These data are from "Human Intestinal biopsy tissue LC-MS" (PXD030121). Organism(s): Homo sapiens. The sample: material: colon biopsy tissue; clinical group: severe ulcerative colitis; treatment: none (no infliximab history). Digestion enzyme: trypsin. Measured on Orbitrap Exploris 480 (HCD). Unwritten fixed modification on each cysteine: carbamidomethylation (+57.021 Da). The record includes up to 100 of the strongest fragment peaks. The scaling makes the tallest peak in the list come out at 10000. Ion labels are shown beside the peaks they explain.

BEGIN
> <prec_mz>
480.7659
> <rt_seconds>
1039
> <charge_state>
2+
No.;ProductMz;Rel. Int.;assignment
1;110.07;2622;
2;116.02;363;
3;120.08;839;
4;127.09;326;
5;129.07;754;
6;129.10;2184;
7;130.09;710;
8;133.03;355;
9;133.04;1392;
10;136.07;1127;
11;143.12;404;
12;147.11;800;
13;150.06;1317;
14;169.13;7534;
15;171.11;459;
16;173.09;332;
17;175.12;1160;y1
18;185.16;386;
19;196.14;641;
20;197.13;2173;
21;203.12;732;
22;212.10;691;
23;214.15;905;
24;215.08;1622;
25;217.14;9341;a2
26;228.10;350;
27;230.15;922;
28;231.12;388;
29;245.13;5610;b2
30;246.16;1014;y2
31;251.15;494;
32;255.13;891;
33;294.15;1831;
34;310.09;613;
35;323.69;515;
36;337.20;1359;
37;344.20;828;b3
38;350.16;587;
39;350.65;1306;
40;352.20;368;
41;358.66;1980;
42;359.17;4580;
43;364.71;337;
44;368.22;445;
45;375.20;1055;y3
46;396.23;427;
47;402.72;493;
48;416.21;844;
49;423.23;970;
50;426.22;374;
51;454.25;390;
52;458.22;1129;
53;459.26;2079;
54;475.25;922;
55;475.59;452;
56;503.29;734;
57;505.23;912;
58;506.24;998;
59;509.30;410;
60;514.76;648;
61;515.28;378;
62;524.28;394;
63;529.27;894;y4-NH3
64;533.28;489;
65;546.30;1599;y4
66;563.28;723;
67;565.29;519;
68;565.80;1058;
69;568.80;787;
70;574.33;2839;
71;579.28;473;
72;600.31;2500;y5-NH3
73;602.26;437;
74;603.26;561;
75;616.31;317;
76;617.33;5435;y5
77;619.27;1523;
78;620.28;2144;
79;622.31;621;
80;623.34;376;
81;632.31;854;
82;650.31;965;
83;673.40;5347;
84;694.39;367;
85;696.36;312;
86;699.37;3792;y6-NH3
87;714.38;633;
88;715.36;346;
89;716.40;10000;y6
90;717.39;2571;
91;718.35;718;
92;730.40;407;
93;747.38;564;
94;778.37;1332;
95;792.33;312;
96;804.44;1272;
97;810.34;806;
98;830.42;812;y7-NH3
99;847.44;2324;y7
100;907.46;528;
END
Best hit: LMVAK[Carbamyl]EAR
Chance of being right: 90%
Also possible: none
Modified residues: carbamylation on K5
Backbone bonds with an ion: 7 of 7
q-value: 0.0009
Protein: Signal recognition particle 9 kDa protein (SRP9, P49458)
Position in protein: 72-79
Measured neutral mass: 959.517 Da